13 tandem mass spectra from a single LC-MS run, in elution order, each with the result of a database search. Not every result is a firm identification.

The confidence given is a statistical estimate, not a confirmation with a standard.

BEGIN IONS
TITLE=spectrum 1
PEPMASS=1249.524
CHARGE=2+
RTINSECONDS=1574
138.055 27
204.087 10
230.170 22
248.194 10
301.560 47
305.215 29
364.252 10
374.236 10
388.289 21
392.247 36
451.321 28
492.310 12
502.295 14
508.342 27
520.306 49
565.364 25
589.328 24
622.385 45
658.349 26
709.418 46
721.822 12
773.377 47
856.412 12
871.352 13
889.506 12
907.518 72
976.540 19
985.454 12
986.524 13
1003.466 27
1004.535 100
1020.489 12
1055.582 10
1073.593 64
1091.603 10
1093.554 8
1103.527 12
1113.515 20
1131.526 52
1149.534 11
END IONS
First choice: [TMTpro]-SQS[Phospho]S[Phospho]DTEQPS[Phospho]PTSGGGK[TMTpro] (prob. 80%); [TMTpro]-SQS[Phospho]SDT[Phospho]EQPS[Phospho]PTSGGGK[TMTpro] (prob. 15%)
These differ only in where the modification sits.
Peak annotations under the best match: 907.518: y7; 1073.593: y9-H3PO4; 520.306: b2; 709.418: y5; 622.385: y4; 392.247: b1; 305.215: whole tag; 451.321: y1; 508.342: y2; 565.364: y3; 589.328: b3-H3PO4; 976.540: y8-H3PO4; 502.295: b2-H2O; 871.352: b5-H3PO4; 889.506: y7-H2O; 492.310: a2; 364.252: a1

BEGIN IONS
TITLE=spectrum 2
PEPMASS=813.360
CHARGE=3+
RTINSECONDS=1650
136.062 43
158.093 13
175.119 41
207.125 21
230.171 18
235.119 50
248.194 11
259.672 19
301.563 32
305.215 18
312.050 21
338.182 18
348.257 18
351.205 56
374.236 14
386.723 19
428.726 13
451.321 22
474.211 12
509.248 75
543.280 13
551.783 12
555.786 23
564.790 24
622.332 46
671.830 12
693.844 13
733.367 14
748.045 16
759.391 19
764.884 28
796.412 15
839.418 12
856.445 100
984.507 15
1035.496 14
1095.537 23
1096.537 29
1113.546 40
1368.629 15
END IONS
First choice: [TMTpro]-GRNS[Phospho]ATS[Phospho]ADEQPHIGNYR selected as M+1 (prob. 85%); [TMTpro]-GRNS[Phospho]AT[Phospho]SADEQPHIGNYR selected as M+1 (prob. 10%)
These differ only in where the modification sits.
Modifications: a TMTpro tag on the N-terminus, phosphorylation on S4 and phosphorylation on S7
Peak annotations under the best match: 856.445: y7; 509.248: y4; 351.205: b4-H3PO4++; 235.119: int(PH); 622.332: y5; 175.119: y1; 1113.546: y9; 1096.537: y9-H2O isotope; 1095.537: y9-H2O; 207.125: int(PH-CO); 386.723: b5-H3PO4++; 259.672: b2++; 759.391: y6; 338.182: y2; 305.215: whole tag; 984.507: y8; 1368.629: y12-H3PO4; 158.093: y1-NH3; 428.726: y7++; 839.418: y7-NH3

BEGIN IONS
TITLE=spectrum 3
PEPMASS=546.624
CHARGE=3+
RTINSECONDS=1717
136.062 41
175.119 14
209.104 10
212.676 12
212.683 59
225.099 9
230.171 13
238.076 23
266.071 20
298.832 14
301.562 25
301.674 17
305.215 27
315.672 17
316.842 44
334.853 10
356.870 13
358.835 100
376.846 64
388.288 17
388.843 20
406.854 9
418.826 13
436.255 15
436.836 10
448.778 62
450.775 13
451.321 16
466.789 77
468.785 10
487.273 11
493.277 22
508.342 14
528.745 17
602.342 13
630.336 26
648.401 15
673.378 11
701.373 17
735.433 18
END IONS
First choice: [TMTpro]-MGHAHSGM[Oxidation]GK[TMTpro] selected as M+1 (prob. 80%)
Peak annotations: 305.215: whole tag; 630.336: b3; 493.277: b2; 735.433: y5-CH4SO; 701.373: b4; 315.672: b3++; 451.321: y1; 436.255: b1; 648.401: y4-CH4SO; 508.342: y2; 602.342: a3; 673.378: a4

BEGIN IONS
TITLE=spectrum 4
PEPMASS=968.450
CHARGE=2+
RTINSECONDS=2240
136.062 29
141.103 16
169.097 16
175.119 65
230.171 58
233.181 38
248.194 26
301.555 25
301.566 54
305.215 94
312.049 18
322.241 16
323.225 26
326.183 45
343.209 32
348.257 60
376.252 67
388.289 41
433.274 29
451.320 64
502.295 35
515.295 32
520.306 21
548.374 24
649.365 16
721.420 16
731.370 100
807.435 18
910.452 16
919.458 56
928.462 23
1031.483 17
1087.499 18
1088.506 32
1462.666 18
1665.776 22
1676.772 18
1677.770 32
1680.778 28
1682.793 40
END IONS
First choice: [TMTpro]-AGSFT[Phospho]GPSDSETAPAR selected as M+1 (prob. 55%); [TMTpro]-AGS[Phospho]FTGPSDSETAPAR selected as M+1 (prob. 40%)
These differ only in where the modification sits.
Peak annotations under the best match: 731.370: y7; 305.215: whole tag; 376.252: b1; 175.119: y1; 348.257: a1; 326.183: y3-NH3; 502.295: b3-H2O; 515.295: y5; 343.209: y3; 1088.506: y11 isotope; 433.274: b2; 520.306: b3; 807.435: b6-H3PO4; 1087.499: y11; 649.365: b4-H2O

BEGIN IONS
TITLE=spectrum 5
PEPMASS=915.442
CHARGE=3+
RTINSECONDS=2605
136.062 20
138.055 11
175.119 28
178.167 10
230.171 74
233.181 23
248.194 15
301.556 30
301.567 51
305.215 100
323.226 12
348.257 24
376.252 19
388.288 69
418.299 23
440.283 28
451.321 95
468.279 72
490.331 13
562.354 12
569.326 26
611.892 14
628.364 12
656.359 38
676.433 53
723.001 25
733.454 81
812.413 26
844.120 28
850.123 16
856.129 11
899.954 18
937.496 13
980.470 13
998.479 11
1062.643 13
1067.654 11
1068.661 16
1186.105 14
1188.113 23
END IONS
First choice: [TMTpro]-YTSSS[Phospho]ADS[Phospho]EEGK[TMTpro]GPQK[TMTpro] selected as M+1 (prob. 60%); [TMTpro]-YTSS[Phospho]SADS[Phospho]EEGK[TMTpro]GPQK[TMTpro] selected as M+1 (prob. 35%)
These differ only in where the modification sits.
Peak annotations under the best match: 305.215: whole tag; 451.321: y1; 733.454: y4; 468.279: b1; 676.433: y3; 656.359: b3; 440.283: a1; 812.413: b5-H3PO4; 569.326: b2; 611.892: y6++; 562.354: y2-NH3; 628.364: a3; 998.479: b7-H3PO4

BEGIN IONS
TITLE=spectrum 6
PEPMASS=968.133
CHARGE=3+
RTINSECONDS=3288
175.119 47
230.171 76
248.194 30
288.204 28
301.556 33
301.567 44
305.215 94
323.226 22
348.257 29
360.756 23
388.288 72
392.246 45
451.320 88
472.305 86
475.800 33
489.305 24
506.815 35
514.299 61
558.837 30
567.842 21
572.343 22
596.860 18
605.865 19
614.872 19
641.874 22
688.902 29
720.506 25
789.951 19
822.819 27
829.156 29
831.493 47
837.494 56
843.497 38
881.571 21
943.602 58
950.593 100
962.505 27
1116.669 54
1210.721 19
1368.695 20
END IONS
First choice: [TMTpro]-SGK[TMTpro]S[Phospho]PSPS[Phospho]PTS[Phospho]PGS[Phospho]LRK[TMTpro] (prob. 15%); [TMTpro]-SGK[TMTpro]S[Phospho]PS[Phospho]PS[Phospho]PTSPGS[Phospho]LRK[TMTpro] (prob. 10%); [TMTpro]-SGK[TMTpro]S[Phospho]PSPSPT[Phospho]S[Phospho]PGS[Phospho]LRK[TMTpro] (prob. 5%)
These differ only in where the modification sits.
Peak annotations under the best match: 950.593: b4-H3PO4; 305.215: whole tag; 451.320: y1; 472.305: y6-H3PO4++; 943.602: y6-H3PO4; 392.246: b1; 475.800: b4-H3PO4++; 720.506: y3; 360.756: y3++; 881.571: b3; 567.842: b6-H3PO4++

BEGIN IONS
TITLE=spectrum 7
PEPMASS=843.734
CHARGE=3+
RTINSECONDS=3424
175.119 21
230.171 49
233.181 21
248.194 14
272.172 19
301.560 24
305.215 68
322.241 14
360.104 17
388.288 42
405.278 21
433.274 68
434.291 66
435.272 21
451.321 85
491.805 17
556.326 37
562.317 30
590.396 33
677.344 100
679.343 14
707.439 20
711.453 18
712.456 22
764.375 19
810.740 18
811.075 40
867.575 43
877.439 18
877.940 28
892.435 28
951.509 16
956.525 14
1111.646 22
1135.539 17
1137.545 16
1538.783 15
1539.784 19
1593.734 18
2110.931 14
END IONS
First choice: [TMTpro]-QEDSQGS[Phospho]GEDEDFIRK[TMTpro] selected as M+1 (prob. 99%)
Modifications: a TMTpro tag on the N-terminus, phosphorylation on S7 and a TMTpro tag on K16
Peak annotations: 677.344: b3; 451.321: y1; 433.274: b1; 305.215: whole tag; 434.291: y4++; 867.575: y4; 811.075: precursor-H3PO4+++ isotope; 556.326: y6++; 590.396: y2-NH3; 562.317: b2; 892.435: b5; 877.940: y13-H3PO4++ isotope; 1111.646: y6; 405.278: a1; 764.375: b4; 1539.784: y11-H3PO4 isotope; 810.740: precursor-H3PO4+++; 877.439: y13-H3PO4++; 360.104: int(DED); 491.805: y5++; 1538.783: y11-H3PO4

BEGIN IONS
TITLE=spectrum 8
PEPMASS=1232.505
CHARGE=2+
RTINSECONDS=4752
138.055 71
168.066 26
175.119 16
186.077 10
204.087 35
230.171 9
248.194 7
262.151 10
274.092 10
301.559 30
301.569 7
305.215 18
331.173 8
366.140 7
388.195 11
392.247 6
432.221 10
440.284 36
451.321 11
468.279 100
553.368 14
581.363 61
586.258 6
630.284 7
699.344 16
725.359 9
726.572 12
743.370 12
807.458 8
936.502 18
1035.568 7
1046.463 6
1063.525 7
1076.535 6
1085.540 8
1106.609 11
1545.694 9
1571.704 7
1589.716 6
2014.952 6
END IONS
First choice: [TMTpro]-YLPEEVAHS[Phospho]DIS[Phospho]ETS[Phospho]SR (prob. 75%); [TMTpro]-YLPEEVAHS[Phospho]DIS[Phospho]ET[Phospho]SSR (prob. 10%); [TMTpro]-YLPEEVAHS[Phospho]DIS[Phospho]ETSS[Phospho]R (prob. 5%)
These differ only in where the modification sits.
Peak annotations under the best match: 468.279: b1; 581.363: b2; 440.284: a1; 305.215: whole tag; 936.502: b5; 175.119: y1; 553.368: a2; 1106.609: b7; 262.151: y2; 432.221: y4-H3PO4; 331.173: y3-H3PO4; 807.458: b4; 1035.568: b6

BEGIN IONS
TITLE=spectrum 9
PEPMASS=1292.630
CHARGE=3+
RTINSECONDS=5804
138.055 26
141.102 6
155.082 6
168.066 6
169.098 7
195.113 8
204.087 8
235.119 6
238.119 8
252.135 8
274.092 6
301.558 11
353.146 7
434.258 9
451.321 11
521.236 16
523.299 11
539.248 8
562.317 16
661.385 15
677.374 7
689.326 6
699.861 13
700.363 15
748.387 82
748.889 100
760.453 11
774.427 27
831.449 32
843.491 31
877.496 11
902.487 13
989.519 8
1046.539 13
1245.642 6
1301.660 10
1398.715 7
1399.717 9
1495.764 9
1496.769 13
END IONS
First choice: [TMTpro]-EQVVT[Phospho]PPAASDIPADS[Phospho]PAPAPPGPTGSAGPPGPPGPR selected as M+2 (prob. 65%); [TMTpro]-EQVVT[Phospho]PPAAS[Phospho]DIPADSPAPAPPGPTGSAGPPGPPGPR selected as M+2 (prob. 20%)
These differ only in where the modification sits.
Peak annotations under the best match: 748.889: y17++ isotope; 748.387: y17++; 831.449: y9; 843.491: b5-H3PO4; 774.427: y8; 562.317: b2; 700.363: y16++ isotope; 661.385: b3; 699.861: y16++; 1046.539: y12; 1496.769: y17 isotope; 902.487: y10; 523.299: y5; 760.453: b4; 1301.660: y15; 434.258: b1; 1399.717: y16 isotope; 1495.764: y17; 989.519: y11; 252.135: int(PPG); 195.113: int(PP); 539.248: int(PPAASD); 1398.715: y16; 677.374: y7; 169.098: int(PA); 141.102: int(PA-CO); 155.082: int(PG)

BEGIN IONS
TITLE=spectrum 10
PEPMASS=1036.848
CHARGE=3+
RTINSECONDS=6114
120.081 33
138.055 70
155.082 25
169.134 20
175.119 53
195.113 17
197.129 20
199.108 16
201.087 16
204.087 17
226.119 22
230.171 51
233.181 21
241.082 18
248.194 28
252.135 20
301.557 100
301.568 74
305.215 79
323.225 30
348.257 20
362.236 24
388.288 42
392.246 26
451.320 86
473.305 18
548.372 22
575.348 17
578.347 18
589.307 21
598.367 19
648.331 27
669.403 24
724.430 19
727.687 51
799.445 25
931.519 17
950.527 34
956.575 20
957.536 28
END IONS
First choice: [TMTpro]-SSVSS[Phospho]GSWK[TMTpro]TPPTS[Phospho]PESWK[TMTpro] selected as M+1 (prob. 25%); [TMTpro]-SSVS[Phospho]SGSWK[TMTpro]TPPTS[Phospho]PESWK[TMTpro] selected as M+1 (prob. 20%); [TMTpro]-SSVSSGS[Phospho]WK[TMTpro]TPPTS[Phospho]PESWK[TMTpro] selected as M+1 (prob. 10%); [TMTpro]-SSVSSGSWK[TMTpro]T[Phospho]PPTS[Phospho]PESWK[TMTpro] selected as M+1 (prob. 10%)
These differ only in where the modification sits.
Peak annotations under the best match: 451.320: y1; 305.215: whole tag; 950.527: y5; 392.246: b1; 799.445: b10-H3PO4++; 724.430: y3; 578.347: b3

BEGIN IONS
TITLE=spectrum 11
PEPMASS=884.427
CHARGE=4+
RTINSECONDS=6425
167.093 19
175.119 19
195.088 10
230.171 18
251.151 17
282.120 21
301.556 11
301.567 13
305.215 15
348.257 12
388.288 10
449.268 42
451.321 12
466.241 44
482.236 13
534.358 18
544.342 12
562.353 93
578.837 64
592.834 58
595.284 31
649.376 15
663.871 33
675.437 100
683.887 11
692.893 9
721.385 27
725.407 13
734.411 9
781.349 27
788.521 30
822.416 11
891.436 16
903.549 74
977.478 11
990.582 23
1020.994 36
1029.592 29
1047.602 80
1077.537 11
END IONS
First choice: [TMTpro]-GSIILDSGHLST[Phospho]ASS[Phospho]SDDLK[TMTpro]GEEGSFR selected as M+1 (prob. 25%); [TMTpro]-GSIILDSGHLS[Phospho]TASS[Phospho]SDDLK[TMTpro]GEEGSFR selected as M+1 (prob. 20%); [TMTpro]-GSIILDSGHLST[Phospho]AS[Phospho]SSDDLK[TMTpro]GEEGSFR selected as M+1 (prob. 15%); [TMTpro]-GSIILDSGHLS[Phospho]TAS[Phospho]SSDDLK[TMTpro]GEEGSFR selected as M+1 (prob. 15%)
These differ only in where the modification sits.
Peak annotations under the best match: 675.437: b4; 562.353: b3; 1047.602: b8; 903.549: b6; 592.834: b9++; 466.241: y4; 449.268: b2; 663.871: y9++; 595.284: y5; 788.521: b5; 1029.592: b8-H2O; 781.349: y7; 721.385: y10++; 990.582: b7; 282.120: int(SGH); 167.093: int(GH-CO); 175.119: y1; 534.358: a3; 251.151: int(HL); 305.215: whole tag; 649.376: b10++; 544.342: b3-H2O; 683.887: b11-H2O++; 822.416: y12++; 195.088: int(GH); 692.893: b11++; 734.411: b12-H3PO4++

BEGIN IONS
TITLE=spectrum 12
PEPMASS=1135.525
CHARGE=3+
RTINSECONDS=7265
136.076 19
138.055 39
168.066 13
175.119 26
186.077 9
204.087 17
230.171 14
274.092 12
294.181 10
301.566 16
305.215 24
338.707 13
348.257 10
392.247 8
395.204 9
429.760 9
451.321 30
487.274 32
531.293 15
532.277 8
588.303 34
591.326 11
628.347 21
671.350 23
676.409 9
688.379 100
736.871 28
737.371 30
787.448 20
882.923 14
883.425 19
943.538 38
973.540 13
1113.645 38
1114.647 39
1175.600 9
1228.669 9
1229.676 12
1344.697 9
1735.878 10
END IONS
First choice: [TMTpro]-SQRIS[Phospho]DSDIS[Phospho]DYEVDDGIGVVPPVGYR selected as M+2 (prob. 50%); [TMTpro]-SQRIS[Phospho]DSDISDY[Phospho]EVDDGIGVVPPVGYR selected as M+2 (prob. 45%)
These differ only in where the modification sits.
Peak annotations under the best match: 688.379: y6; 1114.647: y11 isotope; 943.538: y9; 1113.645: y11; 588.303: b8-H3PO4++; 487.274: b6-H3PO4++; 175.119: y1; 305.215: whole tag; 671.350: y6-NH3; 787.448: y7; 136.076: Imm-Y; 973.540: b6-H3PO4; 338.707: b3++; 1229.676: y12 isotope; 591.326: y5; 294.181: int(VPP); 1228.669: y12; 429.760: b5-H3PO4++; 395.204: y3; 1175.600: b8-H3PO4; 676.409: b3; 392.247: b1

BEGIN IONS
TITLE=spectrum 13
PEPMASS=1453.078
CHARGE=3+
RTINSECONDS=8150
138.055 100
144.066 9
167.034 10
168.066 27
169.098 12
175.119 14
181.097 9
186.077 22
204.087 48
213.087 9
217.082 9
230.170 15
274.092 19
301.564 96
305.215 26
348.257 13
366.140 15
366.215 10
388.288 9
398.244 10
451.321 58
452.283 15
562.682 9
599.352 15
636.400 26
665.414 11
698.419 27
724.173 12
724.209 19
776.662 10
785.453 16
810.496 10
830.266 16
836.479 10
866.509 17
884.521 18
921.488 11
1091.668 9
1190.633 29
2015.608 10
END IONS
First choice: [TMTpro]-FFVSVPGNVLATLNGSVLDS[Phospho]PSEGPGPAAPAADAEGQK[TMTpro] selected as M+2 (prob. 35%); [TMTpro]-FFVSVPGNVLATLNGS[Phospho]VLDSPSEGPGPAAPAADAEGQK[TMTpro] selected as M+2 (prob. 10%); [TMTpro]-FFVSVPGNVLATLNGSVLDSPS[Phospho]EGPGPAAPAADAEGQK[TMTpro] selected as M+2 (prob. 10%); [TMTpro]-FFVSVPGNVLAT[Phospho]LNGSVLDSPSEGPGPAAPAADAEGQK[TMTpro] selected as M+2 (prob. 5%)
These differ only in where the modification sits.
Peak annotations under the best match: 451.321: y1; 1190.633: y9; 698.419: b3; 636.400: y3; 305.215: whole tag; 884.521: b5; 866.509: b5-H2O; 785.453: b4; 452.283: b1; 599.352: b2; 836.479: y5

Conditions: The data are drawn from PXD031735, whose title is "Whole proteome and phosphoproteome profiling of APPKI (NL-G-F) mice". Taxonomy: Mus musculus. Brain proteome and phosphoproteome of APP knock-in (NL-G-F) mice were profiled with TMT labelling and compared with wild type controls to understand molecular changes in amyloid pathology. Experimental condition: material: brain. The digest was prepared with trypsin. Precursors were fragmented using HCD; instrument: Q Exactive HF.